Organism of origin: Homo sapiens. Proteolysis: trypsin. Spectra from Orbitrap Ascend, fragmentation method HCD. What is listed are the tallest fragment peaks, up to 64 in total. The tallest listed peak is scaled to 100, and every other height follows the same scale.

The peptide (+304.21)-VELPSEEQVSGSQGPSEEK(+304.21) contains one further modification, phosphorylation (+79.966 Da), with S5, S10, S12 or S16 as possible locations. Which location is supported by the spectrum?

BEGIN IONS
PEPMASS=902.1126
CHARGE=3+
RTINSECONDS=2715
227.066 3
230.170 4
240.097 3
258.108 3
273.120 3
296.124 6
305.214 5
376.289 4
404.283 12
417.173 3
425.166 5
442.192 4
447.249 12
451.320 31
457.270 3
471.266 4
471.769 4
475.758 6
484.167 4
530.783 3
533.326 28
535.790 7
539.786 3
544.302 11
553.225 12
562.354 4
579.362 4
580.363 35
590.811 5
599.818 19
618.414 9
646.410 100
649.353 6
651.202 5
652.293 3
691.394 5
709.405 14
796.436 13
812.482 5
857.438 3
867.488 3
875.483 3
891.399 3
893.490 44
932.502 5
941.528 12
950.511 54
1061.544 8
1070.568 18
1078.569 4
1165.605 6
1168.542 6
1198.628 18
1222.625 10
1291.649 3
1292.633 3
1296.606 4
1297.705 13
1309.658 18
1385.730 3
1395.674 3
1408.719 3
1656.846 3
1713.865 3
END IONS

The modification lies on S5, hence (+304.21)-VELPS(+79.97)EEQVSGSQGPSEEK(+304.21). The ions b(7) at 1168.542, b(8) at 1296.606 and y(10) at 1309.658 fit S5 and not S10. The site that agrees with b(7) at 1168.542, y(9) at 1222.625 and y(10) at 1309.658 is S5 and not S12. y(5) at 893.490, y(6) at 950.511 and y(10) at 1309.658 will fit S5 but will not fit S16.

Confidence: confident, 99%
Annotated peaks: internal EQ-H2O 240.097, internal EQ 258.108, internal GSQ 273.120, intact tag 305.214, a(1) 376.289, b(1) 404.283, y(5)++ 447.249, y(1) 451.320, y(6)++ 475.758, y(7)-H2O++ 530.783, b(2) 533.326, y(7)++ 539.786, y(2)-H2O 562.354, y(2) 580.363, a(3) 618.414, b(3) 646.410, internal PS(+79.97)EEQ 651.202, y(3)-H2O 691.394, y(3) 709.405, y(4) 796.436, b(5)-H3PO4 812.482, y(5)-H2O 875.483, y(5) 893.490, y(6)-H2O 932.502, b(6)-H3PO4 941.528, y(6) 950.511, y(7)-NH3 1061.544, b(7)-H3PO4 1070.568, y(7) 1078.569, y(8) 1165.605, b(7) 1168.542, b(8)-H3PO4 1198.628, y(9) 1222.625, y(10)-H2O 1291.649, y(10)-NH3 1292.633, b(8) 1296.606, b(9)-H3PO4 1297.705, y(10) 1309.658, b(9) 1395.674, y(11) 1408.719, b(13)-H3PO4 1656.846, b(14)-H3PO4 1713.865